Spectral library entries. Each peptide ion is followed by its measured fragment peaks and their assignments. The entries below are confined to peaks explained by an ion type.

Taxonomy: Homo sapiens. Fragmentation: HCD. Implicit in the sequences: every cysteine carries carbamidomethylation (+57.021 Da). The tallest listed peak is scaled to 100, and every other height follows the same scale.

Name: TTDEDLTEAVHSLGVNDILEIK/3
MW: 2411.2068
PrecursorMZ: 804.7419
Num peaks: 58
175.108 100 a2
185.092 32 b2-18
189.087 8 TD-28 internal
199.071 6 TD-18 internal
199.180 12 IL-28 internal
201.124 8 SL internal
203.103 69 b2
214.119 10 VN internal
215.139 11 LT internal
217.082 25 TD internal
227.176 14 IL internal
229.118 18 DL internal
231.098 4 TE internal
243.135 10 LE internal
245.077 24 DE internal
260.197 43 y2
300.119 32 b3-18
302.134 9 TEA internal
318.130 26 b3
346.123 7 TDE internal
360.104 32 DED internal
371.231 12 y3-18
389.240 18 y3
419.178 7 a4
429.164 7 b4-18
447.171 9 b4
461.152 7 TDED internal
473.189 8 DEDL internal
502.325 27 y4
544.188 11 b5-18
562.199 10 b5
615.409 20 y5
657.273 7 b6-18
669.378 32 y12^2
730.436 7 y6
754.426 9 y14^2
809.943 11 y15-18^2
818.954 16 y15^2
844.477 21 y7
860.465 7 y16-18^2
869.474 46 y16^2
926.014 35 y17^2
943.542 11 y8
983.531 38 y18^2
1000.568 56 y9
1039.046 14 y19-18^2
1048.053 29 y19^2
1096.552 15 y20-18^2
1105.565 93 y20^2
1113.651 34 y10
1147.582 8 y21-17^2
1156.092 7 y21^2
1156.586 18 y21^2 iso1
1200.683 71 y11
1337.745 69 y12
1436.815 13 y13
1507.840 12 y14
1636.886 8 y15
How sure: very strong